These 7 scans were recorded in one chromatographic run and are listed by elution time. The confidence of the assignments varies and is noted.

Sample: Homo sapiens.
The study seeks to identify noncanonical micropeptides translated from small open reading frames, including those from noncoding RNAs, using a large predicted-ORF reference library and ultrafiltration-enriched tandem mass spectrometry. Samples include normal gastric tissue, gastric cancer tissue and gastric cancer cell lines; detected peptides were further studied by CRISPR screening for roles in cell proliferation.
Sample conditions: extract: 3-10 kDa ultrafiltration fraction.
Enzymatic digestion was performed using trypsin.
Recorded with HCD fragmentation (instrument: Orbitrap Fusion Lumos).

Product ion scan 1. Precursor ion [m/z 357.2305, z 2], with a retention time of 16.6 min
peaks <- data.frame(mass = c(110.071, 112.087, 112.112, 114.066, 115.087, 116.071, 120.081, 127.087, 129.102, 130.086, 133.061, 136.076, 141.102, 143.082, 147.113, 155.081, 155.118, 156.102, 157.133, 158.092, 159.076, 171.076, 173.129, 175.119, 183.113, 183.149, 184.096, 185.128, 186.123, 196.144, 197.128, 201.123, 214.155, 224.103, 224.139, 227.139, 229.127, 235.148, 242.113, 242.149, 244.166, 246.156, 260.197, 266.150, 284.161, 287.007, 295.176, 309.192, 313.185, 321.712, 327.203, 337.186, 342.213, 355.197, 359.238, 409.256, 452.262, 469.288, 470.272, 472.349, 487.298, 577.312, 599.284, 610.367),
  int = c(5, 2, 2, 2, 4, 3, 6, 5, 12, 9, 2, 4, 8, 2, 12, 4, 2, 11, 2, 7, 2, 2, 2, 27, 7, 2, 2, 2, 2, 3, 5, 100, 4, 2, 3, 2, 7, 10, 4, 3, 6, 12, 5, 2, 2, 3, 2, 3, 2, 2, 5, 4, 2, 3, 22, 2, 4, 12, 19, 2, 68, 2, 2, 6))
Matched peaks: y1 +K at 147.11, y2 +L at 260.20, y4 +IV at 472.35, b2 +[Delta:H(2)C(2)]-AG at 155.08, b3 +S at 242.11, b4 +I at 355.20, y1-H2O at 129.10, y1-NH3 at 130.09, b3-H2O at 224.10, b4-H2O at 337.19, a2 at 127.09, a4 at 327.20
Match: [Delta:H(2)C(2)]-AGSIVLK (long shot); or PGSLVLK (long shot)

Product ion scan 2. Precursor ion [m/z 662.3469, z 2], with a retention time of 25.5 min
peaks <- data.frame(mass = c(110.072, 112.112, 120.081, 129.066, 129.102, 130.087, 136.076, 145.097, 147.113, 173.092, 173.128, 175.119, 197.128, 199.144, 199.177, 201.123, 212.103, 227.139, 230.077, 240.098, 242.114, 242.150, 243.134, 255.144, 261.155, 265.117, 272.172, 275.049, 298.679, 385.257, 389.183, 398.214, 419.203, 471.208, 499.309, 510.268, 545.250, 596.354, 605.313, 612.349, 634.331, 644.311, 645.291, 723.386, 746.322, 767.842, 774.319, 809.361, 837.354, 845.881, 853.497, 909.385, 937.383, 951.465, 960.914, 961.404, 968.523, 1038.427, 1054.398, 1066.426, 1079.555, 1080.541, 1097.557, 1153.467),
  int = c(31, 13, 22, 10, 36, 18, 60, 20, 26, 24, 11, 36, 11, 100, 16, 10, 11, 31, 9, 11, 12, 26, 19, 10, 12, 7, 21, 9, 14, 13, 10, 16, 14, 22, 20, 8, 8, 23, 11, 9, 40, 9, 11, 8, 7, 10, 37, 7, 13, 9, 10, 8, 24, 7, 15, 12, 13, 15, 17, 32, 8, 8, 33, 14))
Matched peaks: y1 +K at 147.11, y2 +N at 261.16, y3 +H at 398.21, y5 +LT at 612.35, y7 +LQ at 853.50, y8 +D at 968.52, y9 +E at 1097.56, b2 +[Delta:H(2)C(2)]-SL at 227.14, b4 +ED at 471.21, y1-H2O at 129.10, y1-NH3 at 130.09, y9-H2O at 1079.56, y9-NH3 at 1080.54, a2 at 199.14, H immonium at 110.07
Match: [Delta:H(2)C(2)]-SLEDLQLTHNK (likely)

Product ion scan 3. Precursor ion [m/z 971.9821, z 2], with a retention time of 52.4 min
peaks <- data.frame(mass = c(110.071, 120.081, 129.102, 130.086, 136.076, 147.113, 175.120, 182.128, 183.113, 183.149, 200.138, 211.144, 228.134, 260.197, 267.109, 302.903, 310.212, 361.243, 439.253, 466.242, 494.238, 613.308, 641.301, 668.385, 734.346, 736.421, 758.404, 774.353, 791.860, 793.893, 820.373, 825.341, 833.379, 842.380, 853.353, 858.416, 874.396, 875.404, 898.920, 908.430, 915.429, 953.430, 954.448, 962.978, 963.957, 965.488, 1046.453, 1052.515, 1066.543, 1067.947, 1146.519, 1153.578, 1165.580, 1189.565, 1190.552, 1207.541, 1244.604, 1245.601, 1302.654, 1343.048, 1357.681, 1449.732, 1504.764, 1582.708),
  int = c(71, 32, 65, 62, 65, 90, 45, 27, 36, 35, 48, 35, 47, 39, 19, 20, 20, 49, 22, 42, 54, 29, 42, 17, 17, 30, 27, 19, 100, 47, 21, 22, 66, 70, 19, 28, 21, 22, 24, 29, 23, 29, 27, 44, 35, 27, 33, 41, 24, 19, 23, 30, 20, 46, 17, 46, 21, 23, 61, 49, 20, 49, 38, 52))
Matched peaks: y1 +K at 147.11, y2 +I at 260.20, y3 +T at 361.24, y6 +FLD at 736.42, y10 at 1189.57, y11 +L at 1302.65, y12 +F at 1449.73, y13++ +H at 793.89, y14++ +E at 858.42, y15++ +N at 915.43, b2 +LN at 228.13, b4 +EH at 494.24, b5 +F at 641.30, b10 at 1207.54, b12++ +FL at 734.35, b13 +D at 1582.71, b13++ at 791.86, b14++ +T at 842.38, b15++ +I at 898.92, y1-H2O at 129.10, y1-NH3 at 130.09, b9-H2O at 1052.52, b14-H2O++ at 833.38, a2 at 200.14, a4 at 466.24, a5 at 613.31, prec-H2O++ at 962.98, internal-EH at 267.11, H immonium at 110.07, F immonium at 120.08
Match: LNEHFLNTTDFLDTIK + a sodium ion in place of a proton (+21.982 Da) (site open) (very likely)

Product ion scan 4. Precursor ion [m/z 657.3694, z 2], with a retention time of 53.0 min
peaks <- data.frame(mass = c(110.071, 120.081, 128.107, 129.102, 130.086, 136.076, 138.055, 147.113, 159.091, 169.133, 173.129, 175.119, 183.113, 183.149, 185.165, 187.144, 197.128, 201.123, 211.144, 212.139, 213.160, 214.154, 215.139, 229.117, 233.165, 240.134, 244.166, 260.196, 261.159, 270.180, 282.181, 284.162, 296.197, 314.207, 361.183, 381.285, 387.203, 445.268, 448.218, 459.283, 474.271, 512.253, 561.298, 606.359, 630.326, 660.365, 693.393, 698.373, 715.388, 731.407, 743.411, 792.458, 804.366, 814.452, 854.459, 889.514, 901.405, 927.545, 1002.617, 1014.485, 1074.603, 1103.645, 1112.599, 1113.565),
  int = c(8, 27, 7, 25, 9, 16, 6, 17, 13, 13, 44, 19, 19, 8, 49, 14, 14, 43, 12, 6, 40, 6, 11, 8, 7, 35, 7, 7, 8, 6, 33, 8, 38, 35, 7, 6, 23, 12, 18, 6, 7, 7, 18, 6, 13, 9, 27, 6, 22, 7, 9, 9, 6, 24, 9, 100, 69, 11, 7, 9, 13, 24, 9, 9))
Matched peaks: y1 +R at 175.12, y7 at 715.39, y8 +V at 814.45, y9 +L at 927.55, y10 +F at 1074.60, b2 +[Delta:H(2)C(2)]-VN at 240.13, b3 +F at 387.20, a2 at 212.14, F immonium at 120.08
Match: [Delta:H(2)C(2)]-VNFLVNAAGINR (long shot)

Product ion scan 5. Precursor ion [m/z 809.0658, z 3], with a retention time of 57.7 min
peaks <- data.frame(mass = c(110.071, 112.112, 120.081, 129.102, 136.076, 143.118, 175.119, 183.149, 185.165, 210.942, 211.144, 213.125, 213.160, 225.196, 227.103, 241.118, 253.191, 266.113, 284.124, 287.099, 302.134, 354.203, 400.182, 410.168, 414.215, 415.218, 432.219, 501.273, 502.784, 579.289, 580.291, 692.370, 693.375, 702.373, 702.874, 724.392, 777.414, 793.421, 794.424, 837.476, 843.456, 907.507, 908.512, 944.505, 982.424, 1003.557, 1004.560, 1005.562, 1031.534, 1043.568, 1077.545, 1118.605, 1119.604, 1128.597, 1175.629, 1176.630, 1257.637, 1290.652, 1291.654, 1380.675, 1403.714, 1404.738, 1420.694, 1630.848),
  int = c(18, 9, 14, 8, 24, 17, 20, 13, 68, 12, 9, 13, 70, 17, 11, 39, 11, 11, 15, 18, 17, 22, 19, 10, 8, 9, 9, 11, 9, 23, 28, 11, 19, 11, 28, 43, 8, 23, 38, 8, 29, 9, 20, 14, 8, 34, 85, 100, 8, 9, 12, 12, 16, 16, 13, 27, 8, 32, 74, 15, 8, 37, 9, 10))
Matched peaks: y1 +R at 175.12, y7 at 843.46, y8 +T at 944.51, y9 +S at 1031.53, y12 +PDH at 1380.68, b2 +[Delta:H(2)C(2)]-VD at 241.12, b3 +L at 354.20, b4 +F at 501.27, b6 +YL at 777.41, a2 at 213.13, H immonium at 110.07, F immonium at 120.08, Y immonium at 136.08
Match: [Delta:H(2)C(2)]-VDLFYLHMPDHSTPVEETLR (toss-up)

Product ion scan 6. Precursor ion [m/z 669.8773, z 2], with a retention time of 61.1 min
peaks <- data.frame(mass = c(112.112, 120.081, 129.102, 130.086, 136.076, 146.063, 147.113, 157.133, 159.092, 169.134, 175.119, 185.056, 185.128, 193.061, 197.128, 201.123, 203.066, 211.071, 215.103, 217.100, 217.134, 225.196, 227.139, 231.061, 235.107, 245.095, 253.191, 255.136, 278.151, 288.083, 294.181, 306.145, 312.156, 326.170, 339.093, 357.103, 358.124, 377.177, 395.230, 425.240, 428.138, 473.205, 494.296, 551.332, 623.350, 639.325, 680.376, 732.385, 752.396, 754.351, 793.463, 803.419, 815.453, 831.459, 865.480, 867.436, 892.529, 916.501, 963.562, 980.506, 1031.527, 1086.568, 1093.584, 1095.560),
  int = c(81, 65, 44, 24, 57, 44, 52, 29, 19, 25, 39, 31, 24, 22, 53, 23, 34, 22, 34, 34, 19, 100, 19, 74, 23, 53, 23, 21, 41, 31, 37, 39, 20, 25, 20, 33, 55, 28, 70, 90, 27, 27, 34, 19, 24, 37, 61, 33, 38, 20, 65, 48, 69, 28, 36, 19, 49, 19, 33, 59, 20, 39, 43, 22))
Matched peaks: y1 +K at 147.11, y7 at 815.45, y10 +DGV at 1086.57, b2 +[Delta:H(2)C(2)]-II at 253.19, b4 +DG at 425.24, y1-H2O at 129.10, y1-NH3 at 130.09, b8-H2O at 831.46, a1 at 112.11, a2 at 225.20, internal-PVE at 326.17
Match: [Delta:H(2)C(2)]-IIDGVPVEITEK (long shot)

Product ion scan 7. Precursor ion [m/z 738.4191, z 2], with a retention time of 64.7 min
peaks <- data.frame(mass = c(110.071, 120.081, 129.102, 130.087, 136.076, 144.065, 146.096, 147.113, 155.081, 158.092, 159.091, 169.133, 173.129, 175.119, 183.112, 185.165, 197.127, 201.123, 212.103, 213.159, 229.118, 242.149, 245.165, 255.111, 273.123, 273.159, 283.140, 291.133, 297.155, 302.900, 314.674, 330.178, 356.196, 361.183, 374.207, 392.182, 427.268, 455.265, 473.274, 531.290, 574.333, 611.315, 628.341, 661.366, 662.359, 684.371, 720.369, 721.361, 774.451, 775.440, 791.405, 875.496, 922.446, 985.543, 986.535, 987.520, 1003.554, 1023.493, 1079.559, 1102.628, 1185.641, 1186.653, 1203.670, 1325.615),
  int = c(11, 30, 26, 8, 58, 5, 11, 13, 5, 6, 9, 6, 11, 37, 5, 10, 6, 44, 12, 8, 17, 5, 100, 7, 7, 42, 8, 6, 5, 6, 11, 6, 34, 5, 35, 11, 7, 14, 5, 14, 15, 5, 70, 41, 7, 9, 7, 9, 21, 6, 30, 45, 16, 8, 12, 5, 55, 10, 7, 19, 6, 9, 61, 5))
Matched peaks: y1 +R at 175.12, y6 at 574.33, y7 +S at 661.37, y8 +I at 774.45, y9 +T at 875.50, y10 +Q at 1003.55, y11 +V at 1102.63, y12 +T at 1203.67, b2 +[Delta:H(2)C(2)]-FV at 273.16, b3 +T at 374.21, b4 +V at 473.27, y1-NH3 at 158.09, y10-H2O at 985.54, y10-NH3 at 986.54, y12-H2O at 1185.64, y12-NH3 at 1186.65, b3-H2O at 356.20, b4-H2O at 455.27, b6-H2O at 684.37, a1 at 146.10, a2 at 245.17, internal-VT-CO at 173.13, internal-VT-H2O at 183.11, internal-VT at 201.12, internal-GAL at 242.15, F immonium at 120.08
Match: [Delta:H(2)C(2)]-FVTVQTISGTGALR (likely)